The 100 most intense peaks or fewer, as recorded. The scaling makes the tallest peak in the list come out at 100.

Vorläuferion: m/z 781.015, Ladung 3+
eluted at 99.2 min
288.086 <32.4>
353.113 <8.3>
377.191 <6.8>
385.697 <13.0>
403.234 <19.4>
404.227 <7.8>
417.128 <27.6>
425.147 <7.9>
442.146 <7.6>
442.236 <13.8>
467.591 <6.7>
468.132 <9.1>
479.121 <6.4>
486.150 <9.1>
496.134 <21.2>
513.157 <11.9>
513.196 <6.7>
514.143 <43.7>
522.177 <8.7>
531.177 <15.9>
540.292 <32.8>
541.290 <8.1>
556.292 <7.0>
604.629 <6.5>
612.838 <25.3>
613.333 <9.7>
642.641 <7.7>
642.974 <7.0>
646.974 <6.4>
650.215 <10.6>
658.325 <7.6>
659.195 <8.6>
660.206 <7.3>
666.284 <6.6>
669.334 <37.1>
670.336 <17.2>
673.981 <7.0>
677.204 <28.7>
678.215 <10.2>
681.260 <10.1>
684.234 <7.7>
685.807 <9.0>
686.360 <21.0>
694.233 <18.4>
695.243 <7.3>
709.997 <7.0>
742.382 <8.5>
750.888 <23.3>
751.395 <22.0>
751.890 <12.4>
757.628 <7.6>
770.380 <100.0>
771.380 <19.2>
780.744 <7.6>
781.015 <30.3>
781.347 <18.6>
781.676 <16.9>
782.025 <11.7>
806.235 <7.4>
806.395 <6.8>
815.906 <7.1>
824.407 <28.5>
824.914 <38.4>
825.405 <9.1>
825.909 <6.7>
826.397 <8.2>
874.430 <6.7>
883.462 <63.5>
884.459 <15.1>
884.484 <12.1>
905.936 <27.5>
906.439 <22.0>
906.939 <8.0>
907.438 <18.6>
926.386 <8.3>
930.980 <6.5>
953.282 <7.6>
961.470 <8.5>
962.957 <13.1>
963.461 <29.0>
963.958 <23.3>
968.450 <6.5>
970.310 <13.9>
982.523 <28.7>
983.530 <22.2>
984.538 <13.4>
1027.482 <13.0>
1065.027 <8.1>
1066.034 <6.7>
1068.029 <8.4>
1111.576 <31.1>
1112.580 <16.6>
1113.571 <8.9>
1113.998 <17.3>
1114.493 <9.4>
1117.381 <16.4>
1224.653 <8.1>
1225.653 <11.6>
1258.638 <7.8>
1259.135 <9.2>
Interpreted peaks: 288.086 [b3], 385.697 [y6^2], 403.234 [y3], 417.128 [b4], 425.147 [internal NYM[+15.9949]], 442.236 [y7^2], 513.157 [b5-H2O], 514.143 [b5-NH3], 531.177 [b5], 540.292 [y4], 556.292 [y9^2], 612.838 [y10^2], 669.334 [y5], 670.336 [y5 13C], 677.204 [b6-NH3], 686.360 [y11^2], 694.233 [b6], 695.243 [b6 13C], 742.382 [y12-NH3^2], 750.888 [y12^2], 751.395 [y12^2 13C], 751.890 [y12^2 13C2], 770.380 [y6], 771.380 [y6 13C], 781.015 [p^3], 781.347 [p^3 13C], 781.676 [p^3 13C2], 815.906 [y13-NH3^2], 824.407 [y13^2], 824.914 [y13^2 13C], 883.462 [y7], 884.459 [y7 13C], 905.936 [y14^2], 906.439 [y14^2 13C], 906.939 [y14^2 13C2], 953.282 [b8-NH3], 962.957 [y15^2], 963.461 [y15^2 13C], 963.958 [y15^2 13C2], 970.310 [b8], 982.523 [y8], 983.530 [y8 13C], 984.538 [y8 13C2], 1027.482 [y16^2], 1111.576 [y9], 1112.580 [y9 13C], 1117.381 [b9], 1224.653 [y10], 1225.653 [y10 13C]
Leading candidate: N[+0.9840]GDENYM[+15.9949]EFLEVLTEHLDR 95%
Monoisotopic mass: 2340.0216 Da; Matched intensity: 71%; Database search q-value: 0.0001; Protein match: Solute carrier family 12 member 5 (SLC12A5, Q9H2X9); Protein positions: 1105-1123; Precursor neutral mass: 2340.023 Da

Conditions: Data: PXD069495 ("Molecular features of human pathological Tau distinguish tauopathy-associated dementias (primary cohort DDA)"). Species sampled: Homo sapiens. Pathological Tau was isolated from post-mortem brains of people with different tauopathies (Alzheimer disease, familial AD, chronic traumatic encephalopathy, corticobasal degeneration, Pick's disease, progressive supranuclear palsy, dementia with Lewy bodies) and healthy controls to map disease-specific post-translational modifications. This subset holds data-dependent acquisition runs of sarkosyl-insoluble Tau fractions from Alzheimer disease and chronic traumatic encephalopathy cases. Digest: trypsin. Acquisition instrument: timsTOF Pro.